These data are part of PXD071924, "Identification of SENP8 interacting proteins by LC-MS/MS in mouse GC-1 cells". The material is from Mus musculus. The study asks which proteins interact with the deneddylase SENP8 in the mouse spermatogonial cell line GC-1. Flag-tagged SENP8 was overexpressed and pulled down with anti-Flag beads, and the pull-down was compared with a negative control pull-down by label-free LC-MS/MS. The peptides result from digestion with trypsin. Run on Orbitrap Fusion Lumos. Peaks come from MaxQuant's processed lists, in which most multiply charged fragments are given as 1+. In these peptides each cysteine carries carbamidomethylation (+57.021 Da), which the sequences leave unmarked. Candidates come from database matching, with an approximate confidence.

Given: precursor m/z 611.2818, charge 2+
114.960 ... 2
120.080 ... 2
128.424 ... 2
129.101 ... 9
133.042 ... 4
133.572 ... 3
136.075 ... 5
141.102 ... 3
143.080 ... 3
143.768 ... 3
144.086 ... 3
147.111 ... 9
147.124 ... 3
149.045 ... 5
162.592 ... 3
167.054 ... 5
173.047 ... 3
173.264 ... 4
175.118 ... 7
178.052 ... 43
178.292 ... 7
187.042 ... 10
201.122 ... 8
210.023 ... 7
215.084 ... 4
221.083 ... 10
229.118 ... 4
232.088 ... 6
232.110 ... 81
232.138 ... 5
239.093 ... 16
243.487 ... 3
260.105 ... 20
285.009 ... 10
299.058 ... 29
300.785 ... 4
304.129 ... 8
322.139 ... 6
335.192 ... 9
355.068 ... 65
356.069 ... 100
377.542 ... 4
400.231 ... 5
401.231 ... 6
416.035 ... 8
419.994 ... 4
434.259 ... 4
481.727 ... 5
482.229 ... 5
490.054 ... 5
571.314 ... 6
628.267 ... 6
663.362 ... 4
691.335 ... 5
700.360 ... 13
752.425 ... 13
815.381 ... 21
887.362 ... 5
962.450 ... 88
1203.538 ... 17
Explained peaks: 147.111 = y1; 335.192 = y3; 434.259 = y4; 571.314 = y5; 700.360 = y6; 815.381 = y7; 962.450 = y8; 481.727 = y8 2+; 260.105 = b2; 887.362 = b7; 129.101 = y1-H2O; 133.042 = a1; 232.110 = a2; 120.080 = F immonium; 482.229 = y8 2+ M+1
Peptide matches:
1) CVFDEHVSTK [0.99]
Modifications: only the fixed ones; Molecular formula: C52H80N14O18S; Calculated monoisotopic mass: 1220.5496 Da; Mass error: -0.4 ppm; Matched intensity: 37%; Cleavages seen: 7 of 9; Protein match: Uroplakin-3b (Upk3b, Q80YF6); Neutral mass: 1220.549 Da; Order not fixed by the main ion series: C1-V2, S8-T9